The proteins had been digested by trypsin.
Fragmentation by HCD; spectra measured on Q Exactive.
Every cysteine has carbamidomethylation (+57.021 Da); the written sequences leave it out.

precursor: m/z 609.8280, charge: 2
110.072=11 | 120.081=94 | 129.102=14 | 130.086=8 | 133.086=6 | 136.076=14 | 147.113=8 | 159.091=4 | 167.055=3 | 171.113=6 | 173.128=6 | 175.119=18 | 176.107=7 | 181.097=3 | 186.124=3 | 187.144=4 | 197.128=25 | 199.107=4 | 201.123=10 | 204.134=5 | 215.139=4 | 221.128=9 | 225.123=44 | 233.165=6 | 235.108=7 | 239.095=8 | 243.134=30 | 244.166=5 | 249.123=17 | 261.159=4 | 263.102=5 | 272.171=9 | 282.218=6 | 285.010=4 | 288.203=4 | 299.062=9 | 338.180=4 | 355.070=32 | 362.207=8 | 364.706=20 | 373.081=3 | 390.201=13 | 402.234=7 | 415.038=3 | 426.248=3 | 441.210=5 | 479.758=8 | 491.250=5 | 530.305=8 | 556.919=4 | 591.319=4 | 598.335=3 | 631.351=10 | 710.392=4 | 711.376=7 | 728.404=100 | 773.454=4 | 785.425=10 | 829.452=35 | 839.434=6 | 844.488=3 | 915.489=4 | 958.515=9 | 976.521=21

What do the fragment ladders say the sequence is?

The 2+ precursor at m/z 609.8280 corresponds to a neutral mass of 1217.641 Da.

y series, C-terminal end first, starting from the mass of water plus a proton (19.018):
y1 175.119: +156.101 = R
y2 288.203: +113.084 = L/I
y4 530.305: +242.102 = perhaps N + Q (order unknown)
y5 631.351: +101.046 = T
y6 728.404: +97.053 = P
y7 829.452: +101.048 = T
y8 976.521: +147.069 = F
The gap from the last y ion to the whole peptide (MH+) is 242.13, which corresponds to perhaps E + L/I, or K + N (order unknown)

Take a proton (1.007) as the start and read the b series from the N-terminus:
b2 243.134: +242.127 = perhaps E + L/I, or K + N (order unknown)
b3 390.201: +147.067 = F
b4 491.250: +101.049 = T

So far the sequence reads [242.127 Da]FTPT[242.102 Da]LR, with masses in place of the unread parts. Read L as L or I.

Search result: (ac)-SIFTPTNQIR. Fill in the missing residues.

242.127 = (ac)-SI (calculated 242.127)
242.102 = NQ (calculated 242.102)
Calculated mass 1217.640 Da; observed 1217.641 Da.

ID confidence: 0.99
Peak identities: {"y1 +R": 175.119, "y2 +I": 288.203, "y4 +NQ": 530.305, "y5 +T": 631.351, "y6 +P": 728.404, "y6^2": 364.706, "y7 +T": 829.452, "y8 +F": 976.521, "b2 +(ac)-SI": 243.134, "b3 +F": 390.201, "b4 +T": 491.250, "y6-H2O": 710.392, "y6-NH3": 711.376, "y8-H2O": 958.515, "y8-H2O^2": 479.758, "b2-H2O": 225.123, "a2": 215.139, "a3": 362.207, "int TP-CO": 171.113, "int TP-H2O": 181.097, "int TP": 199.107, "int FT-CO": 221.128, "int IF-CO": 233.165, "int FT": 249.123, "int IF": 261.159, "int PTNQ": 441.210, "immonium F": 120.081}